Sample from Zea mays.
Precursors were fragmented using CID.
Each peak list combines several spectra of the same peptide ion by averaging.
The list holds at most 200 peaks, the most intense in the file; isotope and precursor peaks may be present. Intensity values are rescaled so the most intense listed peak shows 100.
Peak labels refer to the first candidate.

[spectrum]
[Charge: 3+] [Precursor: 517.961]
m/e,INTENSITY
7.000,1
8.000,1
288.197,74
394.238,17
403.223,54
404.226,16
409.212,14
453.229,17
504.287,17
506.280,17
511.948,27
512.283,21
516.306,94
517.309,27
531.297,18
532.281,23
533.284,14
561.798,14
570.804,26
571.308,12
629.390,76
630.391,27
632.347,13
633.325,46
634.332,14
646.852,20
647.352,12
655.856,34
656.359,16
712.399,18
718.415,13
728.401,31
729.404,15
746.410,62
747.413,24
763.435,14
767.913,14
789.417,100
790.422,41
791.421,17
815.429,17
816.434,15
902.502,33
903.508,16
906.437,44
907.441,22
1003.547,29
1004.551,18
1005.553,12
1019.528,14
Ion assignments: y2 at 288.197, y3 at 403.223, y4 at 516.306, y5 at 629.390, y6 at 789.417, y7 at 902.502, y8 at 1003.547, y9(2+) at 570.804, y11(2+) at 655.856, y12(2+) at 712.399, b7 at 763.435, y9-18(2+) at 561.798, y11-18(2+) at 646.852, b4-18 at 394.238, b5-18 at 531.297, b5-17 at 532.281, b6-18 at 632.347, b6-17 at 633.325, b7-17 at 746.410, b8-17 at 906.437, b8-18(2+) at 453.229, b9-17 at 1019.528, precursor-18(3+) at 511.948, internal GLHT at 409.212, y3 13C at 404.226, precursor-18(3+) 13C at 512.283, y4 13C at 517.309, b5-17 13C at 533.284, y9(2+) 13C at 571.308, y5 13C at 630.391, b6-17 13C at 634.332, y11-18(2+) 13C at 647.352, y11(2+) 13C at 656.359, b7-17 13C at 747.413, y6 13C at 790.422, y6 13C2 at 791.421, y7 13C at 903.508, b8-17 13C at 907.441, y8 13C at 1004.551, y8 13C2 at 1005.553
Sequences that fit:
1. QLGLHTLC[Carbamidomethyl]LLDIR 0.99
Intensity explained: 90%
Bond coverage: 10 of 12